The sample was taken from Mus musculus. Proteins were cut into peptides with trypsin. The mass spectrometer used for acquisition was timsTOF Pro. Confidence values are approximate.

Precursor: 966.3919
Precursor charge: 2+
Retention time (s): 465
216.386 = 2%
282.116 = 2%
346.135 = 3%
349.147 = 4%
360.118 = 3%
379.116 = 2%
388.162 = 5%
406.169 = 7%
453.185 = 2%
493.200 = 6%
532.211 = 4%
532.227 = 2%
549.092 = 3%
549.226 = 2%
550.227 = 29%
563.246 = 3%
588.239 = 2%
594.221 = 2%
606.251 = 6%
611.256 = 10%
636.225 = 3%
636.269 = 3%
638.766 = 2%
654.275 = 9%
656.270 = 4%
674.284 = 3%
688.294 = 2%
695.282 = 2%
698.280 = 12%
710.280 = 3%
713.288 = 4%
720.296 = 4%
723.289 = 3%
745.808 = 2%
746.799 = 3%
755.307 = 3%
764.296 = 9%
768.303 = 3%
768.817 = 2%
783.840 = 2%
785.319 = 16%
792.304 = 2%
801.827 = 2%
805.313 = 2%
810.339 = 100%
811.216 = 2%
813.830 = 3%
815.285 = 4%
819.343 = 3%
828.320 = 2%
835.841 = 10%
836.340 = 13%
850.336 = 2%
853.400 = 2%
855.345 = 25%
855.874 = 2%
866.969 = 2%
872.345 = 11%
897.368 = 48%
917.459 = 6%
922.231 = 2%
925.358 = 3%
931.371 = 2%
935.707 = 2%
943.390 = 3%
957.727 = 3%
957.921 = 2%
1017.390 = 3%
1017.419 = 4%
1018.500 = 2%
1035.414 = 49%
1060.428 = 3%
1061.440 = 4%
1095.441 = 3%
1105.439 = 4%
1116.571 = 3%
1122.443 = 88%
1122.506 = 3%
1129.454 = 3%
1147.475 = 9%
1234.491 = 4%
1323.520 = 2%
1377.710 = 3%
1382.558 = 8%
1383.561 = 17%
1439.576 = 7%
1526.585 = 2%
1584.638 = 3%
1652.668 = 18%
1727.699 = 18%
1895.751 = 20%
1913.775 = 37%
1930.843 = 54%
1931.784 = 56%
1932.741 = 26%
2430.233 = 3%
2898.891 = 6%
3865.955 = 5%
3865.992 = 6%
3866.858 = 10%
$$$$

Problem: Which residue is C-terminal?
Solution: Tryptophan (W)

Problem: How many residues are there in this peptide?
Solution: It has 20 residues.

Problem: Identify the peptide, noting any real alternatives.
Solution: {"HGSGSGQSSSYSPYGSGSGW": "high"}

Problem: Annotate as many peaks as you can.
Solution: 349.147 [y3], 406.169 [y4], 493.200 [y5], 550.227 [y6], 713.288 [y7], 810.339 [y8], 897.368 [y9], 1060.428 [y10], 1147.475 [y11], 1234.491 [y12], 282.116 [b3], 611.256 [b7], 698.280 [b8], 785.319 [b9], 872.345 [b10], 1035.414 [b11], 1122.443 [b12], 1382.558 [b14], 1439.576 [b15], 720.296 [b15(2+)], 1526.585 [b16], 835.841 [b18(2+)], 1727.699 [b19], 388.162 [y4-18], 532.211 [y6-18], 695.282 [y7-18], 1129.454 [y11-18], 594.221 [b7-17], 768.303 [b9-17], 1017.390 [b11-18], 1105.439 [b12-17], 755.307 [b16-17(2+)], 1652.668 [b18-18], 855.345 [b19-18(2+)], 1931.784 [prec], 549.226 [int PYGSGS], 836.340 [b18(2+) iso1]